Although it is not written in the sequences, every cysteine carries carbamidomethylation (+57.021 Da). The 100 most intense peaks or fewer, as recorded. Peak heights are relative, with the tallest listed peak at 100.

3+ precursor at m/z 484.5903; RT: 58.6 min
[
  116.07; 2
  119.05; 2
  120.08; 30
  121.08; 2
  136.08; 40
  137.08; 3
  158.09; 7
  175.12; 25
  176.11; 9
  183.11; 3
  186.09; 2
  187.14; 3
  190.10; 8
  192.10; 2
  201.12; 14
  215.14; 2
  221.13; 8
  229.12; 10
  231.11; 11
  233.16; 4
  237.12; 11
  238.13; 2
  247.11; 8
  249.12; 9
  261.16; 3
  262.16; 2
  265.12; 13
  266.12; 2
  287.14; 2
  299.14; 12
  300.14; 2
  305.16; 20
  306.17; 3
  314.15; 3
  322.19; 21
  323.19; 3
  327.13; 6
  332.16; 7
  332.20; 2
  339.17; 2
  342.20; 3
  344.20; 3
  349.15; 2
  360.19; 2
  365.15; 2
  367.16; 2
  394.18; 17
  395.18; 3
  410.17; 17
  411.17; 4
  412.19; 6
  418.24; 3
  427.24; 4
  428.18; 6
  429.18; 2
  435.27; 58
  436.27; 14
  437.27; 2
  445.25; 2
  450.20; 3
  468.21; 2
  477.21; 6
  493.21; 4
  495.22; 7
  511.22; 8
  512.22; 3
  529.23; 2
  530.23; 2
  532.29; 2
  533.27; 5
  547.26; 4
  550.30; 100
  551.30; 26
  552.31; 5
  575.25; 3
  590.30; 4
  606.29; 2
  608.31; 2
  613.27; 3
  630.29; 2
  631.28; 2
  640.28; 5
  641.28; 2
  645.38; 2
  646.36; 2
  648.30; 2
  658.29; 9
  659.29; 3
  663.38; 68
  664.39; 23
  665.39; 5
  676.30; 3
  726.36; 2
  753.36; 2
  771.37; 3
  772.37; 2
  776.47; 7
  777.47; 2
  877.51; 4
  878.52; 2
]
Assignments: 550.30 y4, 663.38 y5, 435.27 y3, 136.08 immonium Y, 120.08 immonium F, 551.30 y4 M+1, 175.12 y1, 664.39 y5 M+1, 322.19 y2, 305.16 y2-NH3, 410.17 internal TYY-H2O, 394.18 b3-H2O, 436.27 y3 M+1, 201.12 internal LD-CO, 265.12 internal TY, 299.14 internal YY-CO, 237.12 internal TY-CO, 231.11 b2-H2O, 229.12 internal LD, 658.29 b5-H2O, 249.12 b2, 221.13 a2, 247.11 internal TY-H2O, 158.09 y1-NH3, 776.47 y6, 428.18 internal TYY, 412.19 b3, 327.13 internal YY, 552.31 y4 M+2, 665.39 y5 M+2, 533.27 y4-NH3, 877.51 y7, 547.26 a4, 233.16 internal IF-CO, 411.17 internal TYY-H2O M+1, 261.16 internal IF, 187.14 internal TI-CO, 395.18 b3-H2O M+1, 659.29 b5-H2O M+1, 342.20 internal ILD, 418.24 y3-NH3, 323.19 y2 M+1, 676.30 b5, 771.37 b6-H2O, 306.17 y2-NH3 M+1, 137.08 immonium Y M+1, 575.25 b4, 532.29 y4-H2O, 777.47 y6 M+1, 121.08 immonium F M+1, 332.20 y5(2+), 300.14 internal YY-CO M+1, 878.52 y7 M+1, 648.30 a5, 238.13 internal TY-CO M+1, 437.27 y3 M+2, 215.14 internal TI, 645.38 y5-H2O, 266.12 internal TY M+1, 772.37 b6-H2O M+1
Candidate peptides:
1) FTYYTILDIFR | 0.99
Formula: C72H102N14O18
Theoretical neutral mass: 1450.7497 Da
Error: -0.4 ppm
Explained intensity: 84%
Backbone bonds with an ion: 9 of 10
Protein match: FAS-associated factor 2 (FAF2, Q96CS3)
Protein positions: 105-115
Order not shown by the fragments: F1-T2

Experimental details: This one is from Homo sapiens. The peptides come from proteins digested with trypsin. The spectra were recorded with HCD fragmentation.